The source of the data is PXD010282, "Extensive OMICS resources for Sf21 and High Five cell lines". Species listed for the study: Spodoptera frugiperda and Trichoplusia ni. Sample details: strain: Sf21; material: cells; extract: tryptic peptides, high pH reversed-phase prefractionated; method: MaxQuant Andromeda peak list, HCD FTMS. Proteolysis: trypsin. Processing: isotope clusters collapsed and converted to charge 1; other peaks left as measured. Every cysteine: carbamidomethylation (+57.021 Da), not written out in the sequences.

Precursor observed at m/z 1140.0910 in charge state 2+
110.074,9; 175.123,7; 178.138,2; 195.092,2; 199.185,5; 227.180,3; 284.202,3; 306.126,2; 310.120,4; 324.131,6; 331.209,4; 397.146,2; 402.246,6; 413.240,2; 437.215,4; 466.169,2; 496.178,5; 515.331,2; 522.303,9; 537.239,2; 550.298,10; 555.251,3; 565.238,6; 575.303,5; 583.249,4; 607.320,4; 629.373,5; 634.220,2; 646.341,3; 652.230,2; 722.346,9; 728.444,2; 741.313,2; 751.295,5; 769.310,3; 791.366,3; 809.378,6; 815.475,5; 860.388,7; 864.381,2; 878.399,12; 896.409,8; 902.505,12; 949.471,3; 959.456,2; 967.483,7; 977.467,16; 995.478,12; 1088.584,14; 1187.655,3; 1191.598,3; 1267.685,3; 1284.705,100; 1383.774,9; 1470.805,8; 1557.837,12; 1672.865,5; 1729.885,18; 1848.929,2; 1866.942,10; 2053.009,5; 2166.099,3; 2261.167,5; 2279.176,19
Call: IIGEHGDSSVPVWSSVNIAGVR
Certainty: 0.99
Modified residues: none | Molecular formula: C100H159N29O32 | Theoretical neutral mass: 2278.1706 Da | Mass error: -1.4 ppm | Specificity: one end was not made by the enzyme | Stretches of unproven order: G3-E4, G20-R22
Interpreted peaks: 324.131 internal GEH, 331.209 y3, 397.146 internal HGDS, 402.246 y4, 413.240 b4, 437.215 internal IGEH, 515.331 y5, 522.303 a5, 550.298 b5, 607.320 b6, 629.373 y6, 722.346 b7, 728.444 y7, 791.366 b8-H2O, 809.378 b8, 815.475 y8, 878.399 b9-H2O, 896.409 b9, 902.505 y9, 967.483 a10, 977.467 b10-H2O, 995.478 b10, 1088.584 y10, 1187.655 y11, 1191.598 b12, 1267.685 y12-NH3, 1284.705 y12, 1383.774 y13, 1470.805 y14, 1557.837 y15, 1672.865 y16, 1729.885 y17, 1848.929 y18-H2O, 1866.942 y18, 2053.009 y20, 2166.099 y21, 2279.176 p